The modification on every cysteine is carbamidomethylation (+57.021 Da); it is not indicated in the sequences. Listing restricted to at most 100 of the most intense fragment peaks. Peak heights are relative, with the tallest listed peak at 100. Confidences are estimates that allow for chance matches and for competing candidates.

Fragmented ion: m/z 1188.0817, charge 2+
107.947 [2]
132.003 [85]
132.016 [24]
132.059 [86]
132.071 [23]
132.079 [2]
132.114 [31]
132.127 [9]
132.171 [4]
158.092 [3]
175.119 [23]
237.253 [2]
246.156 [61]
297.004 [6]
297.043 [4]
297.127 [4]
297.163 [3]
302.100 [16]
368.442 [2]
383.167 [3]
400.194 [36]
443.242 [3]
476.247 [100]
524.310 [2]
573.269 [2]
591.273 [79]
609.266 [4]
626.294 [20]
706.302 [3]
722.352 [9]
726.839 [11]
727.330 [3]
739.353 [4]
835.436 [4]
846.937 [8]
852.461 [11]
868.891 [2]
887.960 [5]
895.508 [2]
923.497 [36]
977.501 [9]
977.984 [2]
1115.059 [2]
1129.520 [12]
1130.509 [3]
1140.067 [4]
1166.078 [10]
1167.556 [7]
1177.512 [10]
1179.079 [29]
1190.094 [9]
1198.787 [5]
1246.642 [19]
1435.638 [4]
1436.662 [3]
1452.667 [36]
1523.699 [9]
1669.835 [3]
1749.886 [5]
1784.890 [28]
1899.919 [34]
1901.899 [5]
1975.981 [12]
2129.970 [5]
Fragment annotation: 175.119 y1 +R | 246.156 y2 +A | 476.247 y4 +TE | 591.273 y5 +D | 706.302 y6 +D | 1129.520 y9 +IFY | 1452.667 y12 +PPE | 726.839 y12^2 | 1523.699 y13 +A | 1749.886 y15 +LL | 1975.981 y17 +PE | 400.194 b3 +[Acetyl]-SNR | 626.294 b5 +PE | 852.461 b7 +LL | 923.497 b8 +A | 1246.642 b11 +PPE | 835.436 b14^2 +IFY | 1784.890 b15 +D | 1899.919 b16 +D | 158.092 y1-NH3 | 573.269 y5-H2O | 1435.638 y12-NH3 | 1115.059 y19-NH3^2 | 383.167 b3-NH3 | 609.266 b5-NH3 | 722.352 b6-NH3 | 895.508 a8 | 1179.079 parent-H2O^2 | 524.310 int. PELLA
Sequence: [Acetyl]-SNRPELLAPPEIFYDDTEAR
Confidence: 99%
Close rivals: none in contention
Molecular formula: C105H159N27O36; Share of listed intensity explained: 60%; Bond coverage: 10 of 19; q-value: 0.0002; Measured neutral mass: 2374.149 Da; Order not fixed by the main ion series: S1-R3, P4-E5, P9-E11, I12-Y14, T17-E18

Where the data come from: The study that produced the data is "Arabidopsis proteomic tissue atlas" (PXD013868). Organism: Arabidopsis thaliana. Enzymatic digestion was performed using trypsin. Instrument: Q Exactive HF (fragmentation by HCD).